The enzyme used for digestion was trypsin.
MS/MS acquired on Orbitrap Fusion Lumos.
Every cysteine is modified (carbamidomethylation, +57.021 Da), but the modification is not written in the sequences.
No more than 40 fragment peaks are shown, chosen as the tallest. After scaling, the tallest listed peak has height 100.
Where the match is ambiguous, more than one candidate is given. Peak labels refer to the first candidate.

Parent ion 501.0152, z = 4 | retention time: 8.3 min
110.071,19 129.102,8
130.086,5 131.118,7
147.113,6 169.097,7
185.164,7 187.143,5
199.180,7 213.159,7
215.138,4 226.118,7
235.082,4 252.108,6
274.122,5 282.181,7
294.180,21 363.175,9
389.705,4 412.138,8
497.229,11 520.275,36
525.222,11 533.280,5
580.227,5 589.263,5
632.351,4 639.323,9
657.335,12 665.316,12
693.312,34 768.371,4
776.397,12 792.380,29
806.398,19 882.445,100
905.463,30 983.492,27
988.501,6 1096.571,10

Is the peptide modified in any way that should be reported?
No reportable modification.

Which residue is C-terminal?
Lysine [K].

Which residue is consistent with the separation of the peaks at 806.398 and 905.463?
The gap comes to 99.065. The residue that fits is valine (V), residue mass 99.068.

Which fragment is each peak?
- y1, 147.113
- y2, 294.180
- y4, 520.275
- y5, 657.335
- y7, 882.445
- y8, 983.492
- y9, 1096.571
- b2, 274.122
- b4, 525.222
- b6, 693.312
- b7, 806.398
- b8, 905.463
- y1-H2O, 129.102
- y1-NH3, 130.086
- y5-H2O, 639.323
- y6-NH3, 768.371
- a4, 497.229
- a6, 665.316
- PA internal, 169.097
- LV-CO internal, 185.164
- LT-CO internal, 187.143
- LV internal, 213.159
- LT internal, 215.138
- PQ internal, 226.118
- NH internal, 252.108
- PAL internal, 282.181
- PQH internal, 363.175
- CNH internal, 412.138
- H immonium, 110.071

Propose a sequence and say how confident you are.
LCNHPALVLTPQHPEFK
How sure: very high